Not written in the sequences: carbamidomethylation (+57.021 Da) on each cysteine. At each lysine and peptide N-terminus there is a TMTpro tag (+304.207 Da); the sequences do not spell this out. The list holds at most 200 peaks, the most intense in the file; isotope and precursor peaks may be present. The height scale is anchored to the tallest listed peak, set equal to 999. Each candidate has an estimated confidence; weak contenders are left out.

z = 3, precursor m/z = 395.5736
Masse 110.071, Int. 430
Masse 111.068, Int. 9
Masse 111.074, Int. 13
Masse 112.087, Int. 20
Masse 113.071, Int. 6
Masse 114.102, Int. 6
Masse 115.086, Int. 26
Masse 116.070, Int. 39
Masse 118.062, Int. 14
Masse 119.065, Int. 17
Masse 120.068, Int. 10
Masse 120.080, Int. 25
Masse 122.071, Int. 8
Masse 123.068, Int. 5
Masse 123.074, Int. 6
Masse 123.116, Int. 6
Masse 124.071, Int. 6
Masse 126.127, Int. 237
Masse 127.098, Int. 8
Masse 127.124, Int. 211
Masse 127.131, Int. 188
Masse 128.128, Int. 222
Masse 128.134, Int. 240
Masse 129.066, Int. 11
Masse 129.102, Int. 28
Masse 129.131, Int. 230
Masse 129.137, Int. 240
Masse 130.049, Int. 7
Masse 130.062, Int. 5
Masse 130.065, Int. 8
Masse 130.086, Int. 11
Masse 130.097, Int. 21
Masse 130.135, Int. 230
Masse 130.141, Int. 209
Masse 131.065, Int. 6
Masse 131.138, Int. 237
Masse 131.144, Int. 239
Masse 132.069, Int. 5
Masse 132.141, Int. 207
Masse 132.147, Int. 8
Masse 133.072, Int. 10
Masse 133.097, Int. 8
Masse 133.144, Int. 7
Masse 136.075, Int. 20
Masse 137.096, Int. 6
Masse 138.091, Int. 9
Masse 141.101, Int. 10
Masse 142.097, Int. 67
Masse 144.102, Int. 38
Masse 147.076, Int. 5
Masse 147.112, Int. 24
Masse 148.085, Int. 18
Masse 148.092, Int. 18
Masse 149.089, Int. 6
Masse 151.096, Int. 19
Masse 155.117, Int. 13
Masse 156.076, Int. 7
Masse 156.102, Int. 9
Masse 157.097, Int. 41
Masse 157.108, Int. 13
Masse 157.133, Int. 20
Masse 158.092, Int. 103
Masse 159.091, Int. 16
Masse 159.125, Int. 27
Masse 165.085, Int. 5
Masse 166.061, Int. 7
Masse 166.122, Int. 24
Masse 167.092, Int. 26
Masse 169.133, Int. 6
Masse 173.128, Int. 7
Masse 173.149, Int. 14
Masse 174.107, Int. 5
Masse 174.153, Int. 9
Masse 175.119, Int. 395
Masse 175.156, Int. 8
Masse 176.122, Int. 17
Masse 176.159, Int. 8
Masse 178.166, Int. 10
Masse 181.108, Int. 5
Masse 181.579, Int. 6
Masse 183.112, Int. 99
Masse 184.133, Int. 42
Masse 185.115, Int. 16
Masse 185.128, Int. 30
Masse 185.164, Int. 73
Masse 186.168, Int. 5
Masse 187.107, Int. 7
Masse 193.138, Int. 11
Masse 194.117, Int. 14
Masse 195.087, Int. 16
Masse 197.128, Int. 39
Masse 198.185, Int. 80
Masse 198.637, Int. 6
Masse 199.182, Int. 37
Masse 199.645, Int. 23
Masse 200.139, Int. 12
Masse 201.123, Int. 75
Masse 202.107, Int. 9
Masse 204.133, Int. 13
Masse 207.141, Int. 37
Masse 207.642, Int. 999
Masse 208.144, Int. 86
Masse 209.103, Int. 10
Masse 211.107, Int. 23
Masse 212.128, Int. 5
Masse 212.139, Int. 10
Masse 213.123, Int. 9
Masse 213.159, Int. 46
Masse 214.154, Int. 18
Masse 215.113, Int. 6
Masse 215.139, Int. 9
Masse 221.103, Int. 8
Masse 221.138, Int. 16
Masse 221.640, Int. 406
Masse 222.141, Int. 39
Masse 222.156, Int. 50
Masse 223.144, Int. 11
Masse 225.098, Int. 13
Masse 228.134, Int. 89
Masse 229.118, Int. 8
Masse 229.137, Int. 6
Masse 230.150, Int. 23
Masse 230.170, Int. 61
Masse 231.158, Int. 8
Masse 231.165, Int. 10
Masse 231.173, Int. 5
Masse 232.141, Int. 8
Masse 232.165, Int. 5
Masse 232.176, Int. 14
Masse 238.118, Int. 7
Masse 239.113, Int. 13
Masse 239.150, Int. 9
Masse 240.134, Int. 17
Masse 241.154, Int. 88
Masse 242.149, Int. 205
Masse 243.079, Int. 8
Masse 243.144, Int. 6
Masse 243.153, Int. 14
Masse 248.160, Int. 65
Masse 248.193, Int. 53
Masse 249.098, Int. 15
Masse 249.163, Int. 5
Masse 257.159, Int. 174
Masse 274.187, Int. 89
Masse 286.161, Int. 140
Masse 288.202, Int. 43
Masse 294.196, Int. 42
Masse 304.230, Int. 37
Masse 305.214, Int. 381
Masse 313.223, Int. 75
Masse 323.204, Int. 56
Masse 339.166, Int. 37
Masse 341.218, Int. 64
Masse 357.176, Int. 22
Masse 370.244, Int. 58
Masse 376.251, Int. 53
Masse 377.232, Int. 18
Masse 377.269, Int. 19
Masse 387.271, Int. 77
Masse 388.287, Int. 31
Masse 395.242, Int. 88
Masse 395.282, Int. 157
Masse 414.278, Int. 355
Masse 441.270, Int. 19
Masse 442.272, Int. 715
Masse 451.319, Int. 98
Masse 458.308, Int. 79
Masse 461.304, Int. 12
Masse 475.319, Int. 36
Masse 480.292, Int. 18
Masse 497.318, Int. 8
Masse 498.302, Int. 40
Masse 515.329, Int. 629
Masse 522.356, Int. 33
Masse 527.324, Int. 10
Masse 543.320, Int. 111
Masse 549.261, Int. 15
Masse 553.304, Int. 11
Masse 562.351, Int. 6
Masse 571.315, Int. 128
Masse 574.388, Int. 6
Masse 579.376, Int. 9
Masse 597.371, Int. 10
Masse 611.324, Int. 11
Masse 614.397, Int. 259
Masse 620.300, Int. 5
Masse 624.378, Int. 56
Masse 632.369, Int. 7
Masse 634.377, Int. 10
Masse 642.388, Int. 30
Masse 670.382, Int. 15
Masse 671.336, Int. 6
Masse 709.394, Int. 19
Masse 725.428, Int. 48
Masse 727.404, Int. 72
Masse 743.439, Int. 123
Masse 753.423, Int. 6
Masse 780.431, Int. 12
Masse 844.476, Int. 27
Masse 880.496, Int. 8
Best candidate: HEVGALVR
Assignment confidence: 99%
PTMs: only the fixed ones | Chemical formula: C46[13C]7H90N14[15N]2O14 | Mass error: -0.7 ppm | Bond coverage: 7 of 7 | Organism: Mus musculus
Peak assignments:
b1	442.272
y5	515.329
Imm-H	110.071
b1(2+)	221.640
y1	175.119
cleaved tag	305.214
a1	414.278
y6	614.397
reporter	128.134
reporter	129.137
reporter	131.144
reporter	131.138
reporter	126.127
reporter	129.131
reporter	130.135
reporter	128.128
reporter	127.124
reporter	130.141
reporter	132.141
internal GAL	242.149
reporter	127.131
y2-NH3	257.159
b2(2+)	286.161
b2	571.315
y7	743.439
a2	543.320
y1-NH3	158.092
internal VGA	228.134
y2	274.187
y4	458.308
y3	387.271
internal EV-CO	201.123
internal LV-CO	185.164
b4	727.404
internal VGAL	341.218
y3-NH3	370.244
y7-H2O	725.428
internal LV	213.159
internal VG	157.097
y5-NH3	498.302
b1(2+) 13C	222.141
a3	642.388
internal AL	185.128
internal VG-CO	129.102
internal EV-H2O	211.107
internal EVGA	357.176
Imm-R-NH3	112.087
internal AL-CO	157.133
b4-H2O	709.394
y1 13C	176.122
b3	670.382
internal GAL 13C	243.153
Imm-H 13C	111.074
y1-H2O	157.108
b5-H2O	780.431
internal GA	129.066
b2-H2O	553.304
y6-NH3	597.371
reporter	132.147
internal EV	229.118
reporter	133.144
internal VGA 13C	229.137
internal LV-CO 13C	186.168

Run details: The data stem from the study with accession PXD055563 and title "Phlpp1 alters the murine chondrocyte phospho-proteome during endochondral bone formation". Species sampled: Mus musculus. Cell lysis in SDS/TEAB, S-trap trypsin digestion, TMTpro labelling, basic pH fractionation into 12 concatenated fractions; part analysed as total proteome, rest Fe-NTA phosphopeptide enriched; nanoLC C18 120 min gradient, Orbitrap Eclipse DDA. The sample: material: chondrocytes; extract: total protein (unenriched); fraction: 12. Proteolytic enzyme: trypsin.